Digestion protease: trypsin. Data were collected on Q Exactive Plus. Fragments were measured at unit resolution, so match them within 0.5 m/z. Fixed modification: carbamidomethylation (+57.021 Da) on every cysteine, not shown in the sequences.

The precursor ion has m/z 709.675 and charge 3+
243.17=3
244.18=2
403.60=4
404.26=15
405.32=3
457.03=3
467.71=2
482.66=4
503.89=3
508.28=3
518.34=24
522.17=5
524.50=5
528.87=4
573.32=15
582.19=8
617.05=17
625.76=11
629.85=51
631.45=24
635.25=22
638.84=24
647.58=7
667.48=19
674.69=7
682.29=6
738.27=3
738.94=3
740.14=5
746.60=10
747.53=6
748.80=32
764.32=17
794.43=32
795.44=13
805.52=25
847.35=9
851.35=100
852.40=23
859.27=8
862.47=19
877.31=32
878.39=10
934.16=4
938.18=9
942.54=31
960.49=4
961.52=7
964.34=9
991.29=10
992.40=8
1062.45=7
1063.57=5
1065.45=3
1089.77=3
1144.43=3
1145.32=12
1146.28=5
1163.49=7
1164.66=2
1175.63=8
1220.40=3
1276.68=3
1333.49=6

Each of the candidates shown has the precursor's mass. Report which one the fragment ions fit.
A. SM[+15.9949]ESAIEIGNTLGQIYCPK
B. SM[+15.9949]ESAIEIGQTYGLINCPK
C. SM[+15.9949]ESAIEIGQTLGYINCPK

Answer: C, SM[+15.9949]ESAIEIGQTLGYINCPK. Matched ions (b and y): 10 for A, 17 for B and 21 for C.

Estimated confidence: confident
Matched peaks: 404.26 is y3, 405.32 is y3 isotope, 467.71 is b9++, 518.34 is y4, 522.17 is b5, 573.32 is b11-H2O++, 582.19 is b11++, 625.76 is y11++, 629.85 is b12-H2O++, 631.45 is y5, 635.25 is b6, 638.84 is b12++, 667.48 is b13++, 682.29 is y12++, 748.80 is b14++, 764.32 is b7, 794.43 is y6, 795.44 is y6 isotope, 805.52 is b15++, 851.35 is y7, 852.40 is y7 isotope, 859.27 is b8-H2O, 862.47 is b16++, 877.31 is b8, 878.39 is b8 isotope, 938.18 is y17-H2O++, 942.54 is b17++, 964.34 is y8, 991.29 is b18++, 1062.45 is b10, 1063.57 is b10 isotope, 1065.45 is y9, 1163.49 is b11, 1164.66 is b11 isotope, 1175.63 is y10-H2O, 1276.68 is b12, 1333.49 is b13